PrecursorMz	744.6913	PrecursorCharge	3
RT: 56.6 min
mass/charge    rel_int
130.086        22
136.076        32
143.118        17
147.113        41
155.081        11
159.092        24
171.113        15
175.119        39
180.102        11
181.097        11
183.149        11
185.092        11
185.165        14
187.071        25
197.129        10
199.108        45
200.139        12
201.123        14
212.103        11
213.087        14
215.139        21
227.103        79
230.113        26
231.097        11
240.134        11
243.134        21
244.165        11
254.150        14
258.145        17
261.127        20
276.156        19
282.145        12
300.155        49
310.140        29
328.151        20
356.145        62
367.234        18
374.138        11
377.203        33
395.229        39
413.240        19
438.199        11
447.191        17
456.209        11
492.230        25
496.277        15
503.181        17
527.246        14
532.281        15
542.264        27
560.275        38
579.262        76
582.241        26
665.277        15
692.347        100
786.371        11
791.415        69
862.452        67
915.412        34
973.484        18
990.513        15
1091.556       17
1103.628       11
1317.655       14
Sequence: EGILM(ox)PEEPETQAVLSDTEK
Reliability: high
Chemical formula: C94H154N22O38S | Precursor error: +0.3 ppm | Taxon: Homo sapiens | Stretches of unproven order: E1-G2, P6-E7, P9-E10
Fragment ions:
* 130.086 = y1-NH3
* 143.118 = internal-GI-CO
* 147.113 = y1
* 171.113 = internal-GI
* 180.102 = y3-H2O 2+
* 187.071 = b2
* 199.108 = internal-PE-CO
* 201.123 = internal-LS
* 212.103 = internal-TQ-H2O
* 213.087 = internal-ET-H2O
* 227.103 = internal-PE
* 230.113 = internal-TQ
* 231.097 = internal-ET
* 258.145 = y2-H2O
* 261.127 = internal-LM(ox)
* 276.156 = y2
* 282.145 = b3-H2O
* 300.155 = b3
* 310.140 = internal-PET-H2O
* 328.151 = internal-PET
* 356.145 = internal-PEE
* 374.138 = internal-M(ox)PE
* 377.203 = y3
* 395.229 = b4-H2O
* 413.240 = b4
* 456.209 = internal-PETQ
* 492.230 = y4
* 496.277 = b5-CH4SO
* 503.181 = internal-M(ox)PEE
* 527.246 = internal-PETQA
* 532.281 = a5
* 542.264 = b5-H2O
* 560.275 = b5
* 579.262 = y5
* 582.241 = internal-PEEPE
* 692.347 = y6
* 786.371 = b7
* 791.415 = y7
* 862.452 = y8
* 915.412 = b8
* 973.484 = y9-NH3
* 990.513 = y9
* 1091.556 = y10
* 1317.655 = y12

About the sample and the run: This sample is of Homo sapiens origin. Sample conditions: clinical group: histologically normal; time: fetal; material: heart; extract: SDS-PAGE gel protein fractionation; method: gel fractionation, LTQ Orbitrap Velos; fraction: 03. enzyme=trypsin. Fragmentation technique: HCD.